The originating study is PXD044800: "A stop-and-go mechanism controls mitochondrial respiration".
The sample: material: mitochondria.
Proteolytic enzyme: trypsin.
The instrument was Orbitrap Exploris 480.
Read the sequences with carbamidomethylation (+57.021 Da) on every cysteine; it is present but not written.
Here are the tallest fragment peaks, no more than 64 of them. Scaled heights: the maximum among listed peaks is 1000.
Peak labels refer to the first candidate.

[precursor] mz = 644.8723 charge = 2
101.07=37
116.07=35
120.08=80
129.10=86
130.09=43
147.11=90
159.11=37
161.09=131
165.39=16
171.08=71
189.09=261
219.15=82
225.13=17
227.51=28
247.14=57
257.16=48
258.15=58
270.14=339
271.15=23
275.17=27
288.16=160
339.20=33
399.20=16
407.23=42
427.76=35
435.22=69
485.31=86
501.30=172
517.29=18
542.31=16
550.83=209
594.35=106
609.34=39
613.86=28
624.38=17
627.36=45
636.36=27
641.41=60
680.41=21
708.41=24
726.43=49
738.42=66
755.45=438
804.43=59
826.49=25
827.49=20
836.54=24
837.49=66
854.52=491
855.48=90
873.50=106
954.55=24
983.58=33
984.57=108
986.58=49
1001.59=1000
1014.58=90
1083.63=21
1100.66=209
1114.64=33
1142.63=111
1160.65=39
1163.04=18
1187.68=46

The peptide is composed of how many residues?
Peptide length = 11 residues.

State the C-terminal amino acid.
K, lysine.

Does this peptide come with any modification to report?
No modification to report.

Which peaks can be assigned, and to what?
y1 +K	147.11
y2 +Q	275.17
y4 +PL	485.31
y5 +R	641.41
y6 +N	755.45
y7 +V	854.52
y7²⁺	427.76
y8 +F	1001.59
y8²⁺	501.30
y9 +V	1100.66
y9²⁺	550.83
y10 +S	1187.68
y10²⁺	594.35
b2 +TS	189.09
b3 +V	288.16
b4 +F	435.22
b7 +VNR	804.43
b9 +PL	1014.58
b10 +Q	1142.63
y1-H2O	129.10
y1-NH3	130.09
y2-H2O	257.16
y2-NH3	258.15
y5-NH3	624.38
y6-NH3	738.42
y7-NH3	837.49
y8-NH3	984.57
y9-NH3	1083.63
y9-NH3²⁺	542.31
b2-H2O	171.08
b3-H2O	270.14
a2	161.09
a4	407.23
a9	986.58
a10	1114.64
parent-NH3²⁺	636.36
VF-CO internal	219.15
VF internal	247.14
NR internal	271.15
PLQ internal	339.20
FVNR internal	517.29
imm Q	101.07
imm F	120.08

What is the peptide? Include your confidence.
TSVFVNRPLQK (prob. 0.99)

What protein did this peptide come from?
Alpha-ketoglutarate dehydrogenase subunit 4, mitochondrial (YMR31, P19955), residues 81 to 91.